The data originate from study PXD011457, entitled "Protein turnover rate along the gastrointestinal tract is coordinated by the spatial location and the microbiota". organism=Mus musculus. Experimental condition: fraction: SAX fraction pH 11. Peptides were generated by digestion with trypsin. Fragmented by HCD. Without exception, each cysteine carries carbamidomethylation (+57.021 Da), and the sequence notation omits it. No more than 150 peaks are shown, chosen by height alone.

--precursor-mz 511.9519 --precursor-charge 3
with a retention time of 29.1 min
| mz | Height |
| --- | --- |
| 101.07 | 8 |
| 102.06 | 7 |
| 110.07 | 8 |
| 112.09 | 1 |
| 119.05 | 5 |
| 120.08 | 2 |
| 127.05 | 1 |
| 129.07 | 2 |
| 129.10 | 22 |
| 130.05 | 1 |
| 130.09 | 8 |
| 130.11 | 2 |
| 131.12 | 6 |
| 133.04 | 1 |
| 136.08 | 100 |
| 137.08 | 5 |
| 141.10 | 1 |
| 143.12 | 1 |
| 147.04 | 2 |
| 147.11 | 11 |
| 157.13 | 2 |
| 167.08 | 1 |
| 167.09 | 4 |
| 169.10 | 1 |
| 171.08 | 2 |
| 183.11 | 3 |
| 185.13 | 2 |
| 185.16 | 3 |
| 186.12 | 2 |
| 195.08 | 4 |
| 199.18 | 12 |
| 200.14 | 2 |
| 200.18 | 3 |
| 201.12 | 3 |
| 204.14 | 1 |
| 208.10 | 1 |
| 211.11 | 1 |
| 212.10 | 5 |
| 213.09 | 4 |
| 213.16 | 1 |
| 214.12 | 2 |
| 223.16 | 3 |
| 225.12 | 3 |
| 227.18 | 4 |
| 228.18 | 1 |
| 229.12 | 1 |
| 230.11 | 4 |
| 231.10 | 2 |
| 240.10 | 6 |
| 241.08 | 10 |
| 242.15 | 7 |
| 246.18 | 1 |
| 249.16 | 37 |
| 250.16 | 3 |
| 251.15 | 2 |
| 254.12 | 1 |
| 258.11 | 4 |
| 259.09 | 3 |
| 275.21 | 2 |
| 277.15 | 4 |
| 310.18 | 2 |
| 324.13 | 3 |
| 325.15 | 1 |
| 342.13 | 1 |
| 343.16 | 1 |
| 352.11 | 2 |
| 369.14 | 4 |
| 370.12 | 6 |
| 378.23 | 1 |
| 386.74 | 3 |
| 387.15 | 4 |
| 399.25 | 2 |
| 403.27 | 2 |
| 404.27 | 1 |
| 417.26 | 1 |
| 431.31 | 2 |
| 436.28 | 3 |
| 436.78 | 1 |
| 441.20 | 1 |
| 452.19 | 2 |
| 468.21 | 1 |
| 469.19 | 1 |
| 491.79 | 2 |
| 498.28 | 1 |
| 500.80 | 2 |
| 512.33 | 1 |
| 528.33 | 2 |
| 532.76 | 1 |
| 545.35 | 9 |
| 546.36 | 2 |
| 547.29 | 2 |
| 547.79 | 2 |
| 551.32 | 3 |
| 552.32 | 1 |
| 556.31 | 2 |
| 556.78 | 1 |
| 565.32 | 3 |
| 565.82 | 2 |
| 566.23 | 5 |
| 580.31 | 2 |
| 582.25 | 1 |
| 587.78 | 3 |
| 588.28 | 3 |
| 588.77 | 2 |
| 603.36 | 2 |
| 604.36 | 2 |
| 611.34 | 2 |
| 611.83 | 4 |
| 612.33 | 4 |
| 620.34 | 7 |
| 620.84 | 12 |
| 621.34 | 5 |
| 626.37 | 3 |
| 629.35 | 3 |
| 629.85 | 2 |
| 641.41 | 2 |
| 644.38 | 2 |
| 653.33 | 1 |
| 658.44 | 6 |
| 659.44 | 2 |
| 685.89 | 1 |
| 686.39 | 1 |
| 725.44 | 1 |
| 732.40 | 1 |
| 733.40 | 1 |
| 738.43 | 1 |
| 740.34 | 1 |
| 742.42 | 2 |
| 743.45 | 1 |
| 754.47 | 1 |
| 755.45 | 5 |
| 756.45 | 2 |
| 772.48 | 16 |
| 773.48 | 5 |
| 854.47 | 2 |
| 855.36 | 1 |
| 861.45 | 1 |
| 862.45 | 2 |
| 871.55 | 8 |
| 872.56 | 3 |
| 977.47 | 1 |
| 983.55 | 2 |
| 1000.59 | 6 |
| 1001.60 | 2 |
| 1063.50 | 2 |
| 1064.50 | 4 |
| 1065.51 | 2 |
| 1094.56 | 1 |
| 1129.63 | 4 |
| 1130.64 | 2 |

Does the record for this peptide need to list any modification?
Modifications to report: none.

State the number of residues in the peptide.
12 residues long.

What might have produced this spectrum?
YLQEEVNINRKK - 99%

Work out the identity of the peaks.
{"101.07": "Q immonium", "102.06": "E immonium", "112.09": "R-NH3 immonium", "129.10": "y1-H2O", "130.09": "y1-NH3", "130.11": "y1-H2O M+1", "136.08": "Y immonium", "137.08": "Y immonium M+1", "147.11": "y1", "186.12": "VN-CO internal", "201.12": "EV-CO internal", "211.11": "EV-H2O internal", "214.12": "VN internal", "229.12": "EV internal", "230.11": "QE-CO internal", "231.10": "EE-CO internal", "240.10": "QE-H2O internal", "241.08": "EE-H2O internal", "242.15": "LQ internal", "249.16": "a2", "250.16": "a2 M+1", "258.11": "QE internal", "259.09": "EE internal", "275.21": "y2", "277.15": "b2", "325.15": "EVN-H2O internal", "343.16": "EVN internal", "369.14": "QEE-H2O internal", "378.23": "y6-NH3 2+", "386.74": "y6 2+", "387.15": "QEE internal", "399.25": "NRK internal", "431.31": "y3", "436.28": "y7 2+", "436.78": "y7 2+ M+1", "491.79": "y8-H2O 2+", "498.28": "NINR internal", "500.80": "y8 2+", "512.33": "INRK internal", "528.33": "y4-NH3", "545.35": "y4", "546.36": "y4 M+1", "556.31": "y9-H2O 2+", "565.32": "y9 2+", "565.82": "y9 2+ M+1", "620.34": "y10-H2O 2+", "620.84": "y10-NH3 2+", "621.34": "y10-NH3 2+ M+1", "629.35": "y10 2+", "629.85": "y10 2+ M+1", "641.41": "y5-NH3", "658.44": "y5", "659.44": "y5 M+1", "685.89": "y11 2+", "686.39": "y11 2+ M+1", "755.45": "y6-NH3", "756.45": "y6-NH3 M+1", "772.48": "y6", "773.48": "y6 M+1", "871.55": "y7", "1000.59": "y8", "1001.60": "y8 M+1", "1129.63": "y9", "1130.64": "y9 M+1"}

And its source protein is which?
Septin-9 (Septin9, Q80UG5), residues 388 to 399.